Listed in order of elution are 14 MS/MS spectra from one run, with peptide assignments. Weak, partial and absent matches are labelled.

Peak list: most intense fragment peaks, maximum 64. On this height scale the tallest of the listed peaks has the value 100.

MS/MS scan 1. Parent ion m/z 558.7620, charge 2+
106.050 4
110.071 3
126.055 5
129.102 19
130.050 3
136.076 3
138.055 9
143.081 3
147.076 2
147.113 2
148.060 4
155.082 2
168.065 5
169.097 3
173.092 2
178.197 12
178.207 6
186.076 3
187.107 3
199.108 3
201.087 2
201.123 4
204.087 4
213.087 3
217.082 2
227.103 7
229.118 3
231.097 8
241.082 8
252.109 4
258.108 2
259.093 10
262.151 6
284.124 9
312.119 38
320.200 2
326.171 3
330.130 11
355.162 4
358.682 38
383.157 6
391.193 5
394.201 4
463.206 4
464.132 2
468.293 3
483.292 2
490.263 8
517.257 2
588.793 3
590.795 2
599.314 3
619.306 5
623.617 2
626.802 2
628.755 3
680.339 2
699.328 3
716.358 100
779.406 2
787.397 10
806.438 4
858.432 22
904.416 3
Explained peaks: 262.151 = y(2) | 391.193 = y(3) | 490.263 = y(4) | 619.306 = y(5) | 716.358 = y(6) | 358.682 = y(6)++ | 787.397 = y(7) | 394.201 = y(7)++ | 858.432 = y(8) | 259.093 = b(2) | 330.130 = b(3) | 699.328 = y(6)-NH3 | 241.082 = b(2)-H2O | 312.119 = b(3)-H2O | 383.157 = b(4)-H2O | 231.097 = a(2) | 143.081 = internal-AA | 169.097 = internal-AP | 173.092 = internal-EA-CO | 199.108 = internal-PE-CO | 201.087 = internal-EA | 201.123 = internal-EV-CO | 217.082 = internal-ES | 227.103 = internal-PE | 229.118 = internal-EV | 326.171 = internal-PEV
Match: EEAAPEVESR
Conf.: 99%
Could also be: n/a
Species: Physcomitrium patens | Observed mass: 1115.509 Da

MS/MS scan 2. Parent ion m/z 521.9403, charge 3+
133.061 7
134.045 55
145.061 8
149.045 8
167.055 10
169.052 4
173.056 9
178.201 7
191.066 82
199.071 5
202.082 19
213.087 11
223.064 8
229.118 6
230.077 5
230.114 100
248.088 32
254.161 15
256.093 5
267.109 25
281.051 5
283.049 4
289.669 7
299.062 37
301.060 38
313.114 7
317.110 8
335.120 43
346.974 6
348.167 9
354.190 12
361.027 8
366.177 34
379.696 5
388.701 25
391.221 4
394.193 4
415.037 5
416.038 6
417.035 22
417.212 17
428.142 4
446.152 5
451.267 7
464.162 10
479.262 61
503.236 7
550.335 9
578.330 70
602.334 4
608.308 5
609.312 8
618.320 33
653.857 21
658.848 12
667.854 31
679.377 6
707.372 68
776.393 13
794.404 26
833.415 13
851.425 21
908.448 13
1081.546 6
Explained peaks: 133.061 = y(1) | 230.114 = y(2) | 254.161 = b(2) | 391.221 = b(3) | 618.320 = b(12)++ | 667.854 = b(13)++ | 213.087 = y(2)-NH3 | 609.312 = b(12)-H2O++ | 658.848 = b(13)-H2O++ | 707.372 = b(14)-H2O++
Match: RPHSKPGVTSMGVPN
Conf.: 85%
Could also be: n/a
Observed mass: 1562.799 Da

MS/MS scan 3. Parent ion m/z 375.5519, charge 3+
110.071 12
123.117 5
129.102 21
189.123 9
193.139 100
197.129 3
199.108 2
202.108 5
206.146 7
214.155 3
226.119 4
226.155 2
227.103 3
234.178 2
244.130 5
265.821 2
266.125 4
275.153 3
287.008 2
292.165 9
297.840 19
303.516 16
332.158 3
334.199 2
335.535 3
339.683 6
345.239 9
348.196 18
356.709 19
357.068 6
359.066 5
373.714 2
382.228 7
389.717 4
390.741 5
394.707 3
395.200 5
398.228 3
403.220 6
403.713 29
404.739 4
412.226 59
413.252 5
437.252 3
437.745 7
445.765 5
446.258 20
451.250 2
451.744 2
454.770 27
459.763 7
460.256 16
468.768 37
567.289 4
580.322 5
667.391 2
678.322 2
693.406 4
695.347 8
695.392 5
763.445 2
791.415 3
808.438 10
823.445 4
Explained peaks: 189.123 = y(2) | 244.130 = b(2) | 348.196 = b(6)++ | 823.445 = b(7) | 412.226 = b(7)++ | 468.768 = b(8)++ | 226.119 = b(2)-H2O | 227.103 = b(2)-NH3 | 339.683 = b(6)-NH3++ | 403.220 = b(7)-H2O++ | 403.713 = b(7)-NH3++ | 459.763 = b(8)-H2O++ | 460.256 = b(8)-NH3++ | 110.071 = imm. H
Match: KDKSVHQLLG
Conf.: 90%
Could also be: n/a
Species: Physcomitrium patens | Observed mass: 1123.634 Da

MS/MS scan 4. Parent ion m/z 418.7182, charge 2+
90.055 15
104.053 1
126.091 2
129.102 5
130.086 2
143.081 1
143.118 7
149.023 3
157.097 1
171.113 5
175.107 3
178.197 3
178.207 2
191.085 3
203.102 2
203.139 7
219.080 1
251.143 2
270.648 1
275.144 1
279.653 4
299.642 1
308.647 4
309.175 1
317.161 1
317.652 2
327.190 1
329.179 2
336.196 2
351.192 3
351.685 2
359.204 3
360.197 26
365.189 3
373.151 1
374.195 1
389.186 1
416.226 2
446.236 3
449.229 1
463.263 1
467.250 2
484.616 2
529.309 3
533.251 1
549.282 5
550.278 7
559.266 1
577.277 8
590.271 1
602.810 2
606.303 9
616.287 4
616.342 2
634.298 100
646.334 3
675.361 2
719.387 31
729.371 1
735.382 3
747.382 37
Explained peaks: 90.055 = y(1) | 203.139 = y(2) | 735.382 = y(7) | 203.102 = b(2) | 359.204 = b(3) | 446.236 = b(4) | 577.277 = b(5) | 634.298 = b(6) | 317.652 = b(6)++ | 747.382 = b(7) | 374.195 = b(7)++ | 559.266 = b(5)-H2O | 616.287 = b(6)-H2O | 308.647 = b(6)-H2O++ | 729.371 = b(7)-H2O | 365.189 = b(7)-H2O++ | 175.107 = a(2) | 549.282 = a(5) | 606.303 = a(6) | 719.387 = a(7) | 143.118 = internal-GL-CO | 171.113 = internal-GL | 191.085 = internal-SM-CO | 219.080 = internal-SM | 389.186 = internal-SMGL | 104.053 = imm. M
Match: TTRSMGLA
Conf.: 95%
Could also be: n/a
Species: Physcomitrium patens | Observed mass: 835.422 Da

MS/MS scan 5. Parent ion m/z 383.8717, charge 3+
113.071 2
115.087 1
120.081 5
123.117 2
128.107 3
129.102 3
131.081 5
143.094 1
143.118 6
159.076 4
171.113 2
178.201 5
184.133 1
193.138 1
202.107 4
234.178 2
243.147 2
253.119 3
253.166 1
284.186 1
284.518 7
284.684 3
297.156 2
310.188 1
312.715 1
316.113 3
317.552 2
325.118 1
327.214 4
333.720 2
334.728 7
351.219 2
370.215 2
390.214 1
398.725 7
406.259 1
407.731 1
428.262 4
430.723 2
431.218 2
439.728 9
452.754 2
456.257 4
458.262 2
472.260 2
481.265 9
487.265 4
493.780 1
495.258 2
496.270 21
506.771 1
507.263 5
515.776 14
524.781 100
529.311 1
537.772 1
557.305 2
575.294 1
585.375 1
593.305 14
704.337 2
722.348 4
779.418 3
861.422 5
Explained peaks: 253.119 = y(2) | 593.305 = y(5) | 297.156 = y(5)++ | 722.348 = y(6) | 439.728 = y(7)++ | 496.270 = y(8)++ | 524.781 = y(9)++ | 159.076 = b(2) | 428.262 = b(4) | 557.305 = b(5) | 575.294 = y(5)-H2O | 704.337 = y(6)-H2O | 861.422 = y(7)-NH3 | 430.723 = y(7)-H2O++ | 431.218 = y(7)-NH3++ | 487.265 = y(8)-H2O++ | 515.776 = y(9)-H2O++ | 131.081 = a(2) | 529.311 = a(5) | 143.118 = internal-GI-CO | 171.113 = internal-GI | 327.214 = internal-GIR | 456.257 = internal-GIRE | 120.081 = imm. F
Match: TGIREPSRFS
Conf.: 98%
Could also be: n/a
Species: Physcomitrium patens | Observed mass: 1148.593 Da

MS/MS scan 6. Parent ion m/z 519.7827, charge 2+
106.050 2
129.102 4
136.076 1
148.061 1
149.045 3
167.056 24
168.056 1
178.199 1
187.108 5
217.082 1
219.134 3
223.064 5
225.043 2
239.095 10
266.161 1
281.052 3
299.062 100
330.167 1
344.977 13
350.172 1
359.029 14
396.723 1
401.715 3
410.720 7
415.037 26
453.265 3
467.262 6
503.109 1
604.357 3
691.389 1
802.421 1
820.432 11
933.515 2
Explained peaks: 106.050 = y(1) | 219.134 = y(2) | 266.161 = b(2) | 604.357 = b(6) | 691.389 = b(7) | 820.432 = b(8) | 410.720 = b(8)++ | 933.515 = b(9) | 467.262 = b(9)++ | 330.167 = y(3)-H2O | 802.421 = b(8)-H2O | 401.715 = b(8)-H2O++
Match: KHGPLASELS
Conf.: 95%
Could also be: n/a
Species: Physcomitrium patens | Observed mass: 1037.551 Da

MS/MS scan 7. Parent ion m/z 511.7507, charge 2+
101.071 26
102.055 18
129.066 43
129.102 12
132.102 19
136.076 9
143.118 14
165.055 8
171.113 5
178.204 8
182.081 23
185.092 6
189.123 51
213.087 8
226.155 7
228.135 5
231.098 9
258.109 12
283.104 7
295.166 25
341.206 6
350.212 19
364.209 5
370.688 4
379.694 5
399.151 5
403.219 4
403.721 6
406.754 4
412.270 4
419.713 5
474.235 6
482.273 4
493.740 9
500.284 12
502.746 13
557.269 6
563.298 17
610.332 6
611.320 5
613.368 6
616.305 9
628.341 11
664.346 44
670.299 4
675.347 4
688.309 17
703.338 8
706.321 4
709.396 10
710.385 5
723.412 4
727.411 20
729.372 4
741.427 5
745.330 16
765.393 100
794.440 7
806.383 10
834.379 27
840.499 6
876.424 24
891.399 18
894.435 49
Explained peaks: 132.102 = y(1) | 189.123 = y(2) | 563.298 = y(5) | 664.346 = y(6) | 765.393 = y(7) | 894.435 = y(8) | 129.066 = b(2) | 258.109 = b(3) | 616.305 = b(6) | 703.338 = b(7) | 834.379 = b(8) | 891.399 = b(9) | 171.113 = y(2)-H2O | 876.424 = y(8)-H2O | 474.235 = y(9)-H2O++ | 101.071 = a(2) | 675.347 = a(7) | 806.383 = a(8) | 502.746 = p-H2O++ | 213.087 = internal-ET-H2O | 231.098 = internal-ET | 102.055 = imm. E
Match: GAETTRSMGL
Conf.: 99%
Could also be: n/a
Species: Physcomitrium patens | Observed mass: 1021.487 Da

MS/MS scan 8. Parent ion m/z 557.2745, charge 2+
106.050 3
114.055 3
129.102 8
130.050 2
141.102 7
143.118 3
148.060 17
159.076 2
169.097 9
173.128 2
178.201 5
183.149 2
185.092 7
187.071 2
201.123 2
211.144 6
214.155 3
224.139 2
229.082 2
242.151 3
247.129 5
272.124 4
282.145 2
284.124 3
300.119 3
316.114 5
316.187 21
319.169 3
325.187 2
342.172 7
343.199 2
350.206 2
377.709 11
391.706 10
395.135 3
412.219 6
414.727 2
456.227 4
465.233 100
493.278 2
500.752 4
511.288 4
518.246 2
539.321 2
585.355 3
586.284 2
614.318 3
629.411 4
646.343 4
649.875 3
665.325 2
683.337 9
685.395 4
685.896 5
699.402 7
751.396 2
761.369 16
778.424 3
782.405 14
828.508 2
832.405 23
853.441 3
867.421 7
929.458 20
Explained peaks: 148.060 = y(1) | 247.129 = y(2) | 518.246 = y(5) | 646.343 = y(6) | 761.369 = y(7) | 832.405 = y(8) | 929.458 = y(9) | 465.233 = y(9)++ | 500.752 = y(10)++ | 114.055 = b(1) | 185.092 = b(2) | 282.145 = b(3) | 867.421 = b(9) | 130.050 = y(1)-H2O | 456.227 = y(9)-H2O++ | 141.102 = internal-AP-CO | 159.076 = internal-AD-CO | 169.097 = internal-AP | 187.071 = internal-AD | 272.124 = internal-VGD | 284.124 = internal-PAD | 343.199 = internal-DKV | 412.219 = internal-PADK | 511.288 = internal-PADKV
Match: (ac)-AAPADKVGDVE
Conf.: 99%
Could also be: n/a
Observed mass: 1112.534 Da

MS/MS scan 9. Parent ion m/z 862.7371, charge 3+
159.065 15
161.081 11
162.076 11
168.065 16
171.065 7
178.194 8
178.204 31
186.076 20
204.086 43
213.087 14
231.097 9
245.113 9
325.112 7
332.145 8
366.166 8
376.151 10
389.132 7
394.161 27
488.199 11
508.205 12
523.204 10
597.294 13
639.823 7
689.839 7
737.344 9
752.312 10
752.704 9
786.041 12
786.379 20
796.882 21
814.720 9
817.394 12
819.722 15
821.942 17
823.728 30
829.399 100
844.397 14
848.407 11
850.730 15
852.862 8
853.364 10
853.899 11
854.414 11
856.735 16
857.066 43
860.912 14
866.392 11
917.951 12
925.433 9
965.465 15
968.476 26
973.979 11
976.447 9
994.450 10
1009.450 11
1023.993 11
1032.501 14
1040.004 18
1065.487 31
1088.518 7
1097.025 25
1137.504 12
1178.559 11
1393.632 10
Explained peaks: none made
Match: unassigned
Observed mass: 2585.189 Da

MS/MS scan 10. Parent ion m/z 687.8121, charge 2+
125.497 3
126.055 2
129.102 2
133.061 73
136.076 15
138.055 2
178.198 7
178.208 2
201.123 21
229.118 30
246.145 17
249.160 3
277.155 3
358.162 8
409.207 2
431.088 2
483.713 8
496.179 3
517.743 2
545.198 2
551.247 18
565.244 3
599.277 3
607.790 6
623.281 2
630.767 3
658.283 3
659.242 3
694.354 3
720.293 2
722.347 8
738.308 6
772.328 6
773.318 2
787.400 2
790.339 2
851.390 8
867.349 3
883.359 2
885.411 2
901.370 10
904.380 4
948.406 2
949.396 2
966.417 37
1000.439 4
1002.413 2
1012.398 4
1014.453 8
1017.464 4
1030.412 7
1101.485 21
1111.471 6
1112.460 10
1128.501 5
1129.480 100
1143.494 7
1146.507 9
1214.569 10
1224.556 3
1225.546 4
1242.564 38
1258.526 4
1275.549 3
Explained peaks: 133.061 = y(1) | 246.145 = y(2) | 409.207 = y(3) | 790.339 = y(6) | 904.380 = y(7) | 1017.464 = y(8) | 1146.507 = y(9) | 1275.549 = y(10) | 229.118 = b(2) | 358.162 = b(3) | 722.347 = b(6) | 851.390 = b(7) | 966.417 = b(8) | 483.713 = b(8)++ | 1129.480 = b(9) | 565.244 = b(9)++ | 1242.564 = b(10) | 772.328 = y(6)-H2O | 773.318 = y(6)-NH3 | 1000.439 = y(8)-NH3 | 1128.501 = y(9)-H2O | 1258.526 = y(10)-NH3 | 948.406 = b(8)-H2O | 949.396 = b(8)-NH3 | 1111.471 = b(9)-H2O | 1112.460 = b(9)-NH3 | 1224.556 = b(10)-H2O | 1225.546 = b(10)-NH3 | 201.123 = a(2) | 694.354 = a(6) | 1101.485 = a(9) | 1214.569 = a(10) | 249.160 = internal-YL-CO | 277.155 = internal-YL | 496.179 = internal-NHED | 545.198 = internal-HEDY | 136.076 = imm. Y
Match: VEELNHEDYLN
Conf.: 99%
Could also be: n/a
Species: Physcomitrium patens | Observed mass: 1373.610 Da

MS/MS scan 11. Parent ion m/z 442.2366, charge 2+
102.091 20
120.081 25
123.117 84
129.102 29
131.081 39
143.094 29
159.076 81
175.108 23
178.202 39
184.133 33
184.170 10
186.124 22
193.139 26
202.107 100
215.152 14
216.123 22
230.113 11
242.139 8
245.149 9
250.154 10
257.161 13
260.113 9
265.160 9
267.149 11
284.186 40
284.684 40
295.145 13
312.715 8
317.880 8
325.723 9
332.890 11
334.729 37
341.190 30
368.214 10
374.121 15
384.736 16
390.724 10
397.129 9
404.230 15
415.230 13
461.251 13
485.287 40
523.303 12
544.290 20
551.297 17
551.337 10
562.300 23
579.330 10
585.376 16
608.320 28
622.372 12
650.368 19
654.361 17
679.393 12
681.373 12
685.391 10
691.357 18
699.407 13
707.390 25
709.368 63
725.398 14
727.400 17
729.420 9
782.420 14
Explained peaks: 175.108 = y(2) | 654.361 = y(6) | 725.398 = y(7) | 782.420 = y(8) | 159.076 = b(2) | 230.113 = b(3) | 415.230 = b(5) | 562.300 = b(6) | 709.368 = b(7) | 544.290 = b(6)-H2O | 691.357 = b(7)-H2O | 131.081 = a(2) | 681.373 = a(7) | 257.161 = internal-AGK | 404.230 = internal-AGKF | 120.081 = imm. F
Match: TGAGKFFVG
Conf.: 98%
Could also be: n/a
Species: Physcomitrium patens | Observed mass: 882.459 Da

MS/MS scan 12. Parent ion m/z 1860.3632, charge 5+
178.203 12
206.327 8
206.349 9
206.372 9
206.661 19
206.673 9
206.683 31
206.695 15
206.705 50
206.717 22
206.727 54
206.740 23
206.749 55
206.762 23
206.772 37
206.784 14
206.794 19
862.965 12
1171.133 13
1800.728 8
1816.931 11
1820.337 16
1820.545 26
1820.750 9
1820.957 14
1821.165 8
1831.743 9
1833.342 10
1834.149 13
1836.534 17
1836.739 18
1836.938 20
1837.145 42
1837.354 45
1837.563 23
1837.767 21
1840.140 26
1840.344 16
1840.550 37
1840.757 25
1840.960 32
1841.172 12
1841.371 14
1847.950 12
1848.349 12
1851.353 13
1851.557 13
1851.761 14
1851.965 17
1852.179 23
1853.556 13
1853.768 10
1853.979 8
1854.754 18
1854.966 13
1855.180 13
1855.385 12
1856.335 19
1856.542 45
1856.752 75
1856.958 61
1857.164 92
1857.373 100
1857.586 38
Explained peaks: none made
Match: unidentified
Observed mass: 9296.780 Da

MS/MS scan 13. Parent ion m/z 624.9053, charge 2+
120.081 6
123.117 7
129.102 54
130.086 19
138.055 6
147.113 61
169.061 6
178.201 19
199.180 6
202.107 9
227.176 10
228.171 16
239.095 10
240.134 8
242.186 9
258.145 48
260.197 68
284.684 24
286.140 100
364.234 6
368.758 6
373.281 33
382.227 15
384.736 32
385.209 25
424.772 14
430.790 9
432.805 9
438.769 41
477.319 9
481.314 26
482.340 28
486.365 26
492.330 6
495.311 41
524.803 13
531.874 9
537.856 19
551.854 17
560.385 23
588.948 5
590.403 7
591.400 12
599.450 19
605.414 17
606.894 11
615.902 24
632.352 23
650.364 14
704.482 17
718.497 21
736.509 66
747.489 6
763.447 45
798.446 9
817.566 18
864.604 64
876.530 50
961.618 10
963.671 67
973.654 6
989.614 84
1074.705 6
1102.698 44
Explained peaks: 147.113 = y(1) | 260.197 = y(2) | 373.281 = y(3) | 486.365 = y(4) | 599.450 = y(5) | 736.509 = y(6) | 368.758 = y(6)++ | 864.604 = y(7) | 432.805 = y(7)++ | 963.671 = y(8) | 482.340 = y(8)++ | 531.874 = y(9)++ | 560.385 = y(10)++ | 286.140 = b(3) | 385.209 = b(4) | 650.364 = b(6) | 763.447 = b(7) | 382.227 = b(7)++ | 876.530 = b(8) | 438.769 = b(8)++ | 989.614 = b(9) | 495.311 = b(9)++ | 1102.698 = b(10) | 551.854 = b(10)++ | 129.102 = y(1)-H2O | 130.086 = y(1)-NH3 | 242.186 = y(2)-H2O | 169.061 = b(2)-H2O | 632.352 = b(6)-H2O | 258.145 = a(3) | 961.618 = a(9) | 1074.705 = a(10) | 615.902 = p-H2O++ | 199.180 = internal-IL-CO | 227.176 = internal-IL | 228.171 = internal-VK | 364.234 = internal-HIL | 477.319 = internal-HILL | 492.330 = internal-KHIL
Match: (ac)-SGVVKHILLLK
Conf.: 99%
Could also be: n/a
Species: Physcomitrium patens | Observed mass: 1247.796 Da

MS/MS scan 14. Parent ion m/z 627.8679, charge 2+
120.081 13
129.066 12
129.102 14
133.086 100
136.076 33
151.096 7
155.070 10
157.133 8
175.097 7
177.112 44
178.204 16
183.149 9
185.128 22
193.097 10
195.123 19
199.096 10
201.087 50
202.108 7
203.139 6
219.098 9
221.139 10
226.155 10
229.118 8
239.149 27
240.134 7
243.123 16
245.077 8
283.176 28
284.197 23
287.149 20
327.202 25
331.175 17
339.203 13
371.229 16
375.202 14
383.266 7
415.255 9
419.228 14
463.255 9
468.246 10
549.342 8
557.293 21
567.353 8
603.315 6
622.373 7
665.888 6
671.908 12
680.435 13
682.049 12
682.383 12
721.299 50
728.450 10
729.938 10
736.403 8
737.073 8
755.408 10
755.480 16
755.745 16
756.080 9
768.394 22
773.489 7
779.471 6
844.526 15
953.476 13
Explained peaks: 219.098 = y(2) | 557.293 = y(6) | 185.128 = b(2) | 284.197 = b(3) | 383.266 = b(4) | 201.087 = y(2)-H2O | 567.353 = b(6)-H2O | 680.435 = b(7)-H2O | 157.133 = a(2)
Match: ALVVTTLPAAVEA
Conf.: 90%
Could also be: n/a
Species: Physcomitrium patens | Observed mass: 1253.721 Da

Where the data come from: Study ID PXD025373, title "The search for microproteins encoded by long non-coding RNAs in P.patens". Species: Physcomitrium patens. Sample conditions: material: gametophore; extract: endogenous peptides. The spectra come from peptides that were not subjected to protease digestion. Fragmentation was carried out by HCD, with Q Exactive HF as the instrument.